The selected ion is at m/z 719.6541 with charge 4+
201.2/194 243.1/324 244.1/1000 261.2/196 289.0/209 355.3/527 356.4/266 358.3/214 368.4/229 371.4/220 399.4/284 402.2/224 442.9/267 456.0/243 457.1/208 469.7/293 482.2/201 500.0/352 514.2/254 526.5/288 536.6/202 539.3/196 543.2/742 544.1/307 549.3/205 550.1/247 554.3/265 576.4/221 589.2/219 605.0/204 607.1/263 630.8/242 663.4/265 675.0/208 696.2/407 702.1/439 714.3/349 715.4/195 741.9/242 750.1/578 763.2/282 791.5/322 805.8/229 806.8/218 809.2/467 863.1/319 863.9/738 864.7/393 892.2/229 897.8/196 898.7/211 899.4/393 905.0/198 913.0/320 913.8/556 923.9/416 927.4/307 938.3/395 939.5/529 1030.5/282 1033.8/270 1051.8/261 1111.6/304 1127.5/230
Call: EKIEPVIEIVNIAK(but)QAMENLGIEPK
Chance of being right: 0.70
Competing matches: none
Measured neutral mass: 2874.587 Da
Assignments:
y2	244.1
b8++	469.7
b4	500.0
b9++	526.5
y5	543.2
y5 isotope	544.1
b6	696.2
y12++	714.3
y13++	750.1
b7	809.2
y15++	863.9
y8	899.4
y16++	913.0
b16++	923.9
b8	938.3
y9	1030.5
y18++	1033.8

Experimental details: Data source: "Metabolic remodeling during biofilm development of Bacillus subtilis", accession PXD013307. The sample was taken from Bacillus subtilis subsp. subtilis NCIB 3610 = ATCC 6051 = DSM 10. Conditions of this sample: strain: NCIB 3610; material: pellicle biofilm cells; time: 32 h. Proteins were digested with trypsin. Dissociation method: HCD. Fragment tolerance: 0.5 m/z.